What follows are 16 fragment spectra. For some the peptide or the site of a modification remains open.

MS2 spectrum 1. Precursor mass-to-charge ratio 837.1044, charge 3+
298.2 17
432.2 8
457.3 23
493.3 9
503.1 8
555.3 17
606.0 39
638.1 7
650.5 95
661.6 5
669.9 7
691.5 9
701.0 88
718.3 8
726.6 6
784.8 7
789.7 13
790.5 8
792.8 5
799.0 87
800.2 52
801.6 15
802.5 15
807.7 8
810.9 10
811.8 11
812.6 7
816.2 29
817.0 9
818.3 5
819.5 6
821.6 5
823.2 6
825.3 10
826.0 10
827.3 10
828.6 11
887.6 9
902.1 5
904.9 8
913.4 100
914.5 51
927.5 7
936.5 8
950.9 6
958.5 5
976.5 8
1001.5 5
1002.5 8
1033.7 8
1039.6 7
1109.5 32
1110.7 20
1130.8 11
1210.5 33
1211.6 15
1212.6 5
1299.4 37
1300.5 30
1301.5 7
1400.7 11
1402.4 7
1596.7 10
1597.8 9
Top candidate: [+229.1629]-NAAGEAGLPVTPGSGPWGSAASLGR
Confidence in the match: 90%
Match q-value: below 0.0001 | From protein: Proline-rich transmembrane protein 3 (Prrt3, Q6PE13) | Precursor neutral mass: 2508.291 Da
Annotation: y4 = 432.2, b8++ = 457.3, y5 = 503.1, b10++ = 555.3, b11++ = 606.0, y14++ = 650.5, y15++ = 701.0, y8 = 718.3, b14++ = 726.6, y17-H2O++ = 789.7, y17++ = 799.0, b17-H2O++ = 887.6, b8 = 913.4, b8 iso1 = 914.5, y10 = 1001.5, b10 = 1109.5, b11 = 1210.5, b11 iso1 = 1211.6, y14 = 1299.4, y14 iso1 = 1300.5, y15 = 1400.7, y17 = 1596.7, y17 iso1 = 1597.8

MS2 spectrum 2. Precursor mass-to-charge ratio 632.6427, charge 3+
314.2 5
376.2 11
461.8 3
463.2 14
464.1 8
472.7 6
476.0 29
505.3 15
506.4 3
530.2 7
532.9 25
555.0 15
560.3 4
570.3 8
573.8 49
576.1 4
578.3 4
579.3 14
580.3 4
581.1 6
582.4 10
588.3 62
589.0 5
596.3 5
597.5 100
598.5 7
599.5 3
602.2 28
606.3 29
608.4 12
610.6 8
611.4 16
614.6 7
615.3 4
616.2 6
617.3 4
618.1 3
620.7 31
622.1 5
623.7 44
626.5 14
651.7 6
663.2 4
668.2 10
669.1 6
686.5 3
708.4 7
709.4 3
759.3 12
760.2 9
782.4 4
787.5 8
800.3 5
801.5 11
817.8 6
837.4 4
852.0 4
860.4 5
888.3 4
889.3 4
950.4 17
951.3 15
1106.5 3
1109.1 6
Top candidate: [+229.1629]-GLGSGDDLDSSSLNSSR
Confidence in the match: 90%
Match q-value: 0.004 | From protein: E3 ubiquitin-protein ligase RNF34 (Rnf34, Q99KR6) | Precursor neutral mass: 1894.906 Da
Annotation: y4 = 463.2, b10++ = 573.8, b11-H2O++ = 608.4, y6 = 663.2, b15++ = 817.8, y8 = 837.4

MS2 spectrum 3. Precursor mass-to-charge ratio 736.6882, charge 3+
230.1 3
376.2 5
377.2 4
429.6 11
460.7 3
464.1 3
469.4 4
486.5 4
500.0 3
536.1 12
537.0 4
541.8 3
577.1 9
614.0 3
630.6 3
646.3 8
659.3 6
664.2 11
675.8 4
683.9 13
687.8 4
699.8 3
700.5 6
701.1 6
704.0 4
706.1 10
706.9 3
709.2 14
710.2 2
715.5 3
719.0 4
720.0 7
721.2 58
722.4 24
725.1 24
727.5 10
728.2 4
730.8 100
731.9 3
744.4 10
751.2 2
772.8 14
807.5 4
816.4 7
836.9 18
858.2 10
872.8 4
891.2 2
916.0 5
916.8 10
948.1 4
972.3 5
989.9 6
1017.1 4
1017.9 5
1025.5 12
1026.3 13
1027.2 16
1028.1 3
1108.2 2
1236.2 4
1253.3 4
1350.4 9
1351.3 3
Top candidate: [+229.1629]-FSLC[+57.0215]PGGC[+57.0215]QNHGQC[+57.0215]K[+229.1629]
Confidence in the match: 99%
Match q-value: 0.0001 | From protein: Multiple epidermal growth factor-like domains protein 8 (Megf8, P60882) | Precursor neutral mass: 2207.043 Da
Annotation: y1 = 376.2, y5++ = 429.6, b2 = 464.1, y2 = 536.1, y2 iso1 = 537.0, b3 = 577.1, y8++ = 630.6, y3-H2O = 646.3, y9++ = 659.3, y3 = 664.2, b10++ = 675.8, y10++ = 687.8, a4 = 709.2, y4 = 721.2, y4 iso1 = 722.4, prec-H2O+++ = 730.8, b11++ = 744.4, b12++ = 772.8, b13++ = 836.9, y5 = 858.2, y13++ = 872.8, b6 = 891.2, b14++ or y14++ = 916.8, y6 = 972.3, b10 = 1350.4, b10 iso1 = 1351.3

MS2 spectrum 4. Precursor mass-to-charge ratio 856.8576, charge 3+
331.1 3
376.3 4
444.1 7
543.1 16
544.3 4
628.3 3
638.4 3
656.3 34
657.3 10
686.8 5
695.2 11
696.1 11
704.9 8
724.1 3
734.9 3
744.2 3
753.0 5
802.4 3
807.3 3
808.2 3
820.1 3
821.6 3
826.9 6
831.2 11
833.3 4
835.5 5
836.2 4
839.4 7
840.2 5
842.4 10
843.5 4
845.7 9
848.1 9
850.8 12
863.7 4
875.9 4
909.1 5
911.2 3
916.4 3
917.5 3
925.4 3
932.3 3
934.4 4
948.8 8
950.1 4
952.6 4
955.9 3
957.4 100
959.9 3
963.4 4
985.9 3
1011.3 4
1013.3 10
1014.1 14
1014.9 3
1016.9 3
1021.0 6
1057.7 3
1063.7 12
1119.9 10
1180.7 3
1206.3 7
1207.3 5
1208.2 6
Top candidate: [+229.1629]-TIVLPPLTDQTMIGTLLRK[+229.1629]
Confidence in the match: 99%
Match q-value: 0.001 | From protein: Protein unc-13 homolog A (Unc13a, Q4KUS2) | Precursor neutral mass: 2567.551 Da
Annotation: b1 = 331.1, b2 = 444.1, b3 = 543.1, b3 iso1 = 544.3, b4 = 656.3, b4 iso1 = 657.3, y10++ = 695.2, b11-H2O++ = 696.1, y5-NH3 = 842.4, y5-NH3 iso1 = 843.5, y6 = 916.4, y15++ = 957.4, b7 = 963.4, y16++ = 1013.3, y18++ = 1119.9

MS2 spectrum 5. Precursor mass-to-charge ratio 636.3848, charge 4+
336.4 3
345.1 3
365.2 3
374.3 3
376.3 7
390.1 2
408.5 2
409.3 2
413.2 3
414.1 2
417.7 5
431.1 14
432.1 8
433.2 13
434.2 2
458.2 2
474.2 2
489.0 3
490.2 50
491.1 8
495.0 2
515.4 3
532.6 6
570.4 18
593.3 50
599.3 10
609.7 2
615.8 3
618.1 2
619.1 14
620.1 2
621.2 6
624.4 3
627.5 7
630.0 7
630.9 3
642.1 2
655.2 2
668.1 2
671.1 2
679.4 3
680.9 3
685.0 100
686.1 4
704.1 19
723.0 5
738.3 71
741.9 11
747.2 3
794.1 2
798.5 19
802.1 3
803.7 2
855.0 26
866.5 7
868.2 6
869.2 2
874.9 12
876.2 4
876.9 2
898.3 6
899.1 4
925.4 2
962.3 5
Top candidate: [+229.1629]-QVGNVTK[+229.1629]PTVIISQEGGK[+229.1629]
Confidence in the match: 99%
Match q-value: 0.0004 | From protein: Fatty acid-binding protein, brain (Fabp7, P51880) | Precursor neutral mass: 2541.510 Da
Annotation: y1 = 376.3, y2 = 433.2, y2 iso1 = 434.2, y3 = 490.2, y3 iso1 = 491.1, b7++ = 593.3, y4 = 619.1, y4 iso1 = 620.1, y11++ = 679.4, b10++ = 741.9, y5 = 747.2, b11++ = 798.5, b12++ = 855.0

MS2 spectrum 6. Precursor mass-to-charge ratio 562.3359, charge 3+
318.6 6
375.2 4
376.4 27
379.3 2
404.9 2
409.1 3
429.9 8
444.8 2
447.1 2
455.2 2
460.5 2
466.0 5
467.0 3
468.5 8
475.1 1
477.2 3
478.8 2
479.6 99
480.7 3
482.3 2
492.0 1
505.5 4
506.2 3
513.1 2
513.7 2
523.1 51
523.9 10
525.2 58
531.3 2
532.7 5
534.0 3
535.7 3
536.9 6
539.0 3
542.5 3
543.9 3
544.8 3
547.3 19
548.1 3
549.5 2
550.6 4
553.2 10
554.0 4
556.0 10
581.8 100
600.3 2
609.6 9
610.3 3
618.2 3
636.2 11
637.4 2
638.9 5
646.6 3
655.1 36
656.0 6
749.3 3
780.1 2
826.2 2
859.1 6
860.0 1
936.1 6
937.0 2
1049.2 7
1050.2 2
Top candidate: [+229.1629]-ALETYEIIFK[+229.1629]
Confidence in the match: 90%
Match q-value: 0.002 | Precursor neutral mass: 1683.986 Da
Annotation: b6++ = 468.5, y2 = 523.1, y2 iso1 = 523.9, b7++ = 525.2, b8++ = 581.8, y3-H2O = 618.2, y3 or y8++ = 636.2, b9++ = 655.1, y4 = 749.3, b6 = 936.1, b6 iso1 = 937.0

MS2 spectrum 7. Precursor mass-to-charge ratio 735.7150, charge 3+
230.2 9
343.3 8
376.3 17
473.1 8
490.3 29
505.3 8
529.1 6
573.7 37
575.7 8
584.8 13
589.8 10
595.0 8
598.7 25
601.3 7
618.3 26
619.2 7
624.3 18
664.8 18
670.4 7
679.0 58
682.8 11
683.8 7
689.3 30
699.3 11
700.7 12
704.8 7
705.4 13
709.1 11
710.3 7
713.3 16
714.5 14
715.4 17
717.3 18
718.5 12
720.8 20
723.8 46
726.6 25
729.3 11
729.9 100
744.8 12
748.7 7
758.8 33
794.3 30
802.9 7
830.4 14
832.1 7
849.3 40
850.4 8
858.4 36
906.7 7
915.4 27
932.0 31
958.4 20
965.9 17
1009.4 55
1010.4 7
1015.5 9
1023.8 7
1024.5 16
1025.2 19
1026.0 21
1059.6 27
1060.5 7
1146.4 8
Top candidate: [+229.1629]-LWTSLQTHC[+57.0215]C[+57.0215]AQNK[+229.1629]
Confidence in the match: 99%
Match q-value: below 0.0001 | From protein: Lysosomal protective protein (Ctsa, P16675) | Precursor neutral mass: 2204.123 Da
Annotation: b1 = 343.3, y1 = 376.3, y2 = 490.3, y6++ = 505.3, y7++ = 573.7, b8-H2O++ = 589.8, b8++ = 598.7, y3-NH3 = 601.3, y3 = 618.3, y3 iso1 = 619.2, y8++ = 624.3, b9++ = 679.0, y4 = 689.3, b4-H2O = 699.3, b4 = 717.3, prec-H2O+++ = 729.9, y10++ = 744.8, b10++ = 758.8, b11++ = 794.3, y5 = 849.3, y5 iso1 = 850.4, b12++ = 858.4, b13++ = 915.4, y13++ = 932.0, b6 = 958.4, y6 = 1009.4, y6 iso1 = 1010.4, b7 = 1059.6, b7 iso1 = 1060.5, y7 = 1146.4

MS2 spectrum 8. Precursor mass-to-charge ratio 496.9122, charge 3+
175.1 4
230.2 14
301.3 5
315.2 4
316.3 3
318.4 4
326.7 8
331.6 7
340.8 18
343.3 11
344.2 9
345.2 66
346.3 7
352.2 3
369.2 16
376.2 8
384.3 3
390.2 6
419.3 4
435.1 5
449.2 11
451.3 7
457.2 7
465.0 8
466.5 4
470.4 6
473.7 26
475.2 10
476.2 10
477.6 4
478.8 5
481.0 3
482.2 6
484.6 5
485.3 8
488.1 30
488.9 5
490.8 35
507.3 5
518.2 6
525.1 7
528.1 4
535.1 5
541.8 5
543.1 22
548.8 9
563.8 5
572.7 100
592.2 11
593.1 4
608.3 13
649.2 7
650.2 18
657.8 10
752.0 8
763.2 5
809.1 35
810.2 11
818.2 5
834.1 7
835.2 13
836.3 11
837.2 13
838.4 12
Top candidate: [+229.1629]-DPTHGC[+57.0215]GNFVR
Confidence in the match: 99%
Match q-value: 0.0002 | From protein: Semaphorin-3C (Sema3c, Q62181) | Precursor neutral mass: 1487.715 Da
Annotation: y1 = 175.1, b4++ = 340.8, b1 = 345.2, b5++ = 369.2, b6++ = 449.2, y8++ = 473.7, b7++ = 477.6, prec-H2O+++ = 490.8, y4-NH3 = 518.2, y4 = 535.1, b3 = 543.1, y10++ = 572.7, y5 = 592.2, y5 iso1 = 593.1, b9++ = 608.3, b10++ = 657.8, y7 = 809.1, y7 iso1 = 810.2

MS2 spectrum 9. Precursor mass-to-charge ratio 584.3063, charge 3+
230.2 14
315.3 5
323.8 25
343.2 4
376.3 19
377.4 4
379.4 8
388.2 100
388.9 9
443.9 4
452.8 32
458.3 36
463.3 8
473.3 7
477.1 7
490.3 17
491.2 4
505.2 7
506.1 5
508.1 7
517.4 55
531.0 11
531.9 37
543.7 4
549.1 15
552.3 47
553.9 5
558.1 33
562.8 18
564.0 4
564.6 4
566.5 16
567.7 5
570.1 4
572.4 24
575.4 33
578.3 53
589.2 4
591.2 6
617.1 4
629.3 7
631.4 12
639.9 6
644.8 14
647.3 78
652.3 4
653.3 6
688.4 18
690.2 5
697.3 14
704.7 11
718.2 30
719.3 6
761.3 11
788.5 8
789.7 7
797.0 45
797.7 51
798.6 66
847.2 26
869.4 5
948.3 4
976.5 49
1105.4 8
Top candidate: [+229.1629]-LDMEEEERNK[+229.1629]
Confidence in the match: 99%
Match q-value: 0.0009 | From protein: Kinesin-like protein KIF3A (Kif3a, P28741) | Precursor neutral mass: 1749.897 Da
Annotation: a1 = 315.3, y3++ = 323.8, b1 = 343.2, y1 = 376.3, y1 iso1 = 377.4, y7+++ or y4++ = 388.2, y5++ = 452.8, b2 = 458.3, y2-NH3 = 473.3, y2 = 490.3, y2 iso1 = 491.2, y6++ = 517.4, prec-H2O+++ = 578.3, b3 = 589.2, b8++ = 631.4, y8++ = 647.3, b9++ = 688.4, y9++ = 704.7, b4 = 718.2, b4 iso1 = 719.3, b6 = 976.5, b7 = 1105.4

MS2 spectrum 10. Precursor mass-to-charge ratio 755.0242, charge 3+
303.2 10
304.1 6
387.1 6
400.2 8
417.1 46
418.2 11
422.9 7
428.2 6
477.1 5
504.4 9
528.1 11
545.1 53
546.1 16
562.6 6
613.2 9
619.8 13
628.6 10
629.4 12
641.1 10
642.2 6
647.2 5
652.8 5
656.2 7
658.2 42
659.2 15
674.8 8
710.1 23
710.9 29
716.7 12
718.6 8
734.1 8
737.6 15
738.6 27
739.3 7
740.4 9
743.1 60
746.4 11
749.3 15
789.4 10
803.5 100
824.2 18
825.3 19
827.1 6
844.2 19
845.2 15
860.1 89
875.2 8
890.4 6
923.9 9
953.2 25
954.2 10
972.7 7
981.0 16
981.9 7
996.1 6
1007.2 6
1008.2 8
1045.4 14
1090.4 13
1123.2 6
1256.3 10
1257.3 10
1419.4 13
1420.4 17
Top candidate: [+229.1629]-SNS[+79.9663]LLESTDYWLQNQR
Confidence in the match: 75%
Lower-ranked matches: [+229.1629]-S[+79.9663]NSLLESTDYWLQNQR (prob. 20%)
From protein: A-kinase anchor protein SPHKAP (Sphkap, Q6NSW3) | Precursor neutral mass: 2262.051 Da
Annotation (best match): y2 = 303.2, y3 = 417.1, y3 iso1 = 418.2, y6++ = 422.9, b6-H3PO4++ = 428.2, b6++ = 477.1, y7++ = 504.4, y4-NH3 = 528.1, y4 = 545.1, y4 iso1 = 546.1, b4-H3PO4 = 613.2, b9-H2O++ = 619.8, b9++ = 628.6, y5-NH3 = 641.1, y10++ = 656.2, y5 = 658.2, y5 iso1 = 659.2, b10++ = 710.1, b11++ = 803.5, b5 = 824.2, y6-NH3 = 827.1, y6 = 844.2, b12++ = 860.1, b13-H3PO4++ = 875.2, b13++ = 923.9, b6 = 953.2, b6 iso1 = 954.2, b14++ = 981.0, b15-H3PO4++ = 996.1, y7 = 1007.2, b8-H2O = 1123.2, b9 = 1256.3, b10 = 1419.4

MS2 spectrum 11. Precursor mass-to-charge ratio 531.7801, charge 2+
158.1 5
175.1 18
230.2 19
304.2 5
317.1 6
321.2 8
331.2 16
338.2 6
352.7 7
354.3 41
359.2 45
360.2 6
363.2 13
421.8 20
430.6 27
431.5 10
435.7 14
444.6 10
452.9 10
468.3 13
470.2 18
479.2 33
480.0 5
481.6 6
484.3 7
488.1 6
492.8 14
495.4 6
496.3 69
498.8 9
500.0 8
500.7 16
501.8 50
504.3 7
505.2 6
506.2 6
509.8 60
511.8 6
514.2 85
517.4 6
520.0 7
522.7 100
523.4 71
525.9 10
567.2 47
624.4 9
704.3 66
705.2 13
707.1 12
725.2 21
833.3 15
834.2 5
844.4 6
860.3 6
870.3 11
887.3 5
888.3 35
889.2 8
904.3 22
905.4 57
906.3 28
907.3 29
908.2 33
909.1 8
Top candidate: [+229.1629]-EHAGTYR
Confidence in the match: 99%
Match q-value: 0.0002 | Precursor neutral mass: 1061.546 Da
Annotation: y1-NH3 = 158.1, y1 = 175.1, a1 = 331.2, y2 = 338.2, y6++ = 352.7, b1 = 359.2, b1 iso1 = 360.2, b5++ = 363.2, a2 = 468.3, y4 or b2 = 496.3, prec-H2O++ = 522.7, y5 or b3 = 567.2, b4 = 624.4, y6 = 704.3, y6 iso1 = 705.2, b5 = 725.2, a6 = 860.3, b6-H2O = 870.3, b6 = 888.3, b6 iso1 = 889.2

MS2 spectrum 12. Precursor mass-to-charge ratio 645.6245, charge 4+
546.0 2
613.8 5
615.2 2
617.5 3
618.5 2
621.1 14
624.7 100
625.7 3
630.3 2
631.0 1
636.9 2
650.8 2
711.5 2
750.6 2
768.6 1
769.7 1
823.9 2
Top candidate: [+229.1629]-K[+229.1629]GTVLC[+57.0215]GPPPAVENASLVGVR
Confidence in the match: 60%
Lower-ranked matches: anything else (prob. 40%)
Precursor neutral mass: 2578.469 Da
Annotation: y6 = 630.3

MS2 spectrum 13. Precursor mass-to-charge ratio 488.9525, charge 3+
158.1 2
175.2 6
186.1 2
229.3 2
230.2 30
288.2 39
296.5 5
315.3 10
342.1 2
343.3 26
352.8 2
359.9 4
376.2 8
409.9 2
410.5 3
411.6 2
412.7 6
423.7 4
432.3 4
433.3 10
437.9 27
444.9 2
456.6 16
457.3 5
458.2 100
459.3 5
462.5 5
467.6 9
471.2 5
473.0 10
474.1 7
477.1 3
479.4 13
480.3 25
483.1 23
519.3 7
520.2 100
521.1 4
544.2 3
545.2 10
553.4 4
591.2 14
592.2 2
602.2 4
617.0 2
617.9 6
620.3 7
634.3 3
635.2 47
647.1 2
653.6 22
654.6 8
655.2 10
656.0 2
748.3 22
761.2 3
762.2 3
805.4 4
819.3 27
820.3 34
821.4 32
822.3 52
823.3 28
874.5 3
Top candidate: [+229.1629]-TQTSNITNK[+229.1629]
Confidence in the match: 90%
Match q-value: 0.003 | From protein: RNA-binding Raly-like protein (Ralyl, Q8BTF8) | Precursor neutral mass: 1463.836 Da
Annotation: b2++ = 230.2, b4-H2O++ = 315.3, y4++ = 352.8, y1 = 376.2, b6++ = 437.9, b7-H2O++ = 479.4, prec-H2O+++ = 483.1, b8++ = 545.2, y3 = 591.2, y3 iso1 = 592.2, b6 = 874.5

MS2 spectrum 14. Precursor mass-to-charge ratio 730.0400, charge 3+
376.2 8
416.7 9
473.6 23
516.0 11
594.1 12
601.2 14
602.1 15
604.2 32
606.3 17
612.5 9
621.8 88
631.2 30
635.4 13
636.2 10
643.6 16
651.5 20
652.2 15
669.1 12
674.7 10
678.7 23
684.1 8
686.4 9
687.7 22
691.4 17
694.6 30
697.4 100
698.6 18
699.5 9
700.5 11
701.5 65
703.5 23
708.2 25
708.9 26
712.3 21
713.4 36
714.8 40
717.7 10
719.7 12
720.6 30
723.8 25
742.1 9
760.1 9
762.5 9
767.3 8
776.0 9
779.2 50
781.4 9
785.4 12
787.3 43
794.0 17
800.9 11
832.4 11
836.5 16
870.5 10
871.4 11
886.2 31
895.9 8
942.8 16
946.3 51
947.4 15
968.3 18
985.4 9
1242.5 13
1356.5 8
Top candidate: [+229.1629]-YPNPMNPC[+57.0215]VVGVDVLER
Confidence in the match: 99%
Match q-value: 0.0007 | From protein: PRELI domain containing protein 3A (Prelid3a, Q8VE85) | Precursor neutral mass: 2187.098 Da
Annotation: b8++ = 602.1, b3 = 604.2, y11++ = 621.8, y5 = 631.2, b9++ = 652.2, y12++ = 678.7, b10++ = 701.5, y6-H2O = 712.3, b12++ = 779.2, y7 = 787.3, b5 = 832.4, b14++ = 886.2, b15++ = 942.8, b6 = 946.3, b6 iso1 = 947.4, y9 = 985.4, y11 = 1242.5, y12 = 1356.5

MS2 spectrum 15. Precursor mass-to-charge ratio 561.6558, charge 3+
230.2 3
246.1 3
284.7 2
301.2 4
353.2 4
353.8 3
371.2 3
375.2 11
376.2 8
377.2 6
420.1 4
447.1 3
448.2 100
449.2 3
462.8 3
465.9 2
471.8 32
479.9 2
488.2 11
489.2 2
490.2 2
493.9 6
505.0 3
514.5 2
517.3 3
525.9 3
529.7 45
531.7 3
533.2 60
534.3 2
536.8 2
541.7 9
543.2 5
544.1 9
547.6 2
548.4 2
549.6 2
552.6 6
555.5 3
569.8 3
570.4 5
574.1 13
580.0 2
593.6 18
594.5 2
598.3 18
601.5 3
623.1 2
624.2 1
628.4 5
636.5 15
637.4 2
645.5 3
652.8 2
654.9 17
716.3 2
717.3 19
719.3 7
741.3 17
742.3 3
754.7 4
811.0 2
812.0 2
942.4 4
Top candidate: [+229.1629]-LLGDLPDELLEAR
Confidence in the match: 90%
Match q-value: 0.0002 | From protein: Telomere length regulation protein TEL2 homolog (Telo2, Q9DC40) | Precursor neutral mass: 1681.946 Da
Annotation: y2 = 246.1, y3 = 375.2, y8++ = 471.8, y4 = 488.2, y4 iso1 = 489.2, b8-H2O++ = 533.2, b8++ = 541.7, b9++ = 598.3, b4 = 628.4, b10++ = 654.9, b5 = 741.3, b5 iso1 = 742.3, y8 = 942.4

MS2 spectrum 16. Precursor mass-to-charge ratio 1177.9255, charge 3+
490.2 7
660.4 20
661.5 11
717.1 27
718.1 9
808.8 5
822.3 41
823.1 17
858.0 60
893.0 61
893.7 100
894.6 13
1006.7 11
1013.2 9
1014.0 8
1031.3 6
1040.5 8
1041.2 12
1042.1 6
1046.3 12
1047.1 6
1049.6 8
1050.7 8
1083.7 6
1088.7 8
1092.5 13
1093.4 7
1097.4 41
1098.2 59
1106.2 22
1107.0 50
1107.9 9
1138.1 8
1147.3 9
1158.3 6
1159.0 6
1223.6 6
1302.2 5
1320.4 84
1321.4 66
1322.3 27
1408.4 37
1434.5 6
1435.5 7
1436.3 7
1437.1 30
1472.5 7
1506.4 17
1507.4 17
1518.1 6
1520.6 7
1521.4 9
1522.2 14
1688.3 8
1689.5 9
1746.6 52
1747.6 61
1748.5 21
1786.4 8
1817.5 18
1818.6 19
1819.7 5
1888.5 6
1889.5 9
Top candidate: [+229.1629]-TASIDSNQEPYAHAAPESIPATFEDAVNK[+229.1629]
Confidence in the match: 99%
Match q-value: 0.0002 | From protein: NAD-dependent malic enzyme, mitochondrial (Me2, Q99KE1) | Precursor neutral mass: 3530.755 Da
Annotation: y2 = 490.2, b5 = 717.1, b5 iso1 = 718.1, b13++ = 822.3, b14++ = 858.0, b15++ = 893.7, b17++ = 1006.7, y17++ = 1013.2, b18-NH3++ or b18-H2O++ = 1041.2, b8 = 1046.3, b8 iso1 = 1047.1, b18++ = 1049.6, b19-H2O++ = 1097.4, b19++ = 1107.0, a9 = 1147.3, b9-NH3 = 1158.3, y9 = 1223.6, y10 = 1320.4, y10 iso1 = 1321.4, y24++ = 1408.4, b11 = 1435.5, b25++ = 1437.1, b26++ = 1472.5, b12 = 1506.4, b12 iso1 = 1507.4, y12 = 1520.6, b27++ = 1521.4, y26++ = 1522.2, y14 = 1746.6, y14 iso1 = 1747.6, y15 = 1817.5, y15 iso1 = 1818.6, y16 = 1888.5, y16 iso1 = 1889.5

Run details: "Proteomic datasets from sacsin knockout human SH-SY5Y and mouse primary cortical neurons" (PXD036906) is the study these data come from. Sample: Mus musculus. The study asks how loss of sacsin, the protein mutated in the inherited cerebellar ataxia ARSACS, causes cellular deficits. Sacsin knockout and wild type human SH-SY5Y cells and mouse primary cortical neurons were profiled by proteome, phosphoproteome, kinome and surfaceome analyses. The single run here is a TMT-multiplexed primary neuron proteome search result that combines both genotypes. Proteins were cut into peptides with trypsin. Fragmentation: CID. Fragment tolerance: 0.5 m/z.